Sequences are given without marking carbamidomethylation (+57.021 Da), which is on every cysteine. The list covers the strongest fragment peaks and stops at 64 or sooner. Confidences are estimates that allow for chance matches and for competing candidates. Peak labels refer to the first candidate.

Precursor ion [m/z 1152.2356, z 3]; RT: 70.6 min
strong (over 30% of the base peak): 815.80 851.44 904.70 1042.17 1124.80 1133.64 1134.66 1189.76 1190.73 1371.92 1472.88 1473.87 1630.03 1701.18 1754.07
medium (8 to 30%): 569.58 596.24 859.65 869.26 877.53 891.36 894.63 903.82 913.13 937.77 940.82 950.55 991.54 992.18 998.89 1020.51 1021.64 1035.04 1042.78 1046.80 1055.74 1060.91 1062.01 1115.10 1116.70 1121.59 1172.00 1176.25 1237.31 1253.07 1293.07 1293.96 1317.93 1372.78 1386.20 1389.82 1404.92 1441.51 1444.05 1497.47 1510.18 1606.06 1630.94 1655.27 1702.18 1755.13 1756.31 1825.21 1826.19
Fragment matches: 950.55 is y9 | 1189.76 is y12 +PAA | 1317.93 is y13 +Q | 1404.92 is y14 +S | 815.80 is y16++ +PQ(deam) | 851.44 is y17++ +A | 992.18 is y20++ +PAI | 1042.78 is y21++ +T | 891.36 is y26+++ | 1055.74 is b8 | 1371.92 is b11 +STQ | 1472.88 is b12 +T | 1754.07 is b15 +PAI | 1825.21 is b16 +A | 913.13 is b16++ | 1133.64 is b20++ | 1655.27 is b31++ | 1060.91 is b19-H2O++ | 1124.80 is b9-H2O or b20-H2O++ | 1190.73 is y12 M+1 | 1372.78 is b11 M+1 | 1473.87 is b12 M+1 | 1755.13 is b15 M+1 | 1826.19 is b16 M+1
Top candidate: FFNEVFRDSTQTPAIAPQ(deam)SQPAATDSSVSVQK
Confidence: 0.30
Competing matches: FFNEVFRDSTQTPAIAPQSQPAATDSSVSVQK at M+1 [0.25]; FFNEVFR(cit)DSTQTPAIAPQSQPAATDSSVSVQK [0.10]; FFN(deam)EVFRDSTQTPAIAPQSQPAATDSSVSVQK [0.10]
Precursor neutral mass: 3453.685 Da

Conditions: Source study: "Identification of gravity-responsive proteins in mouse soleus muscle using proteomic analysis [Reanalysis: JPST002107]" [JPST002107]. Source organism: Mus musculus. Enzyme: trypsin. Fragmentation by CID; spectra measured on LTQ Orbitrap Elite. Fragments were measured at unit resolution, so match them within 0.5 m/z.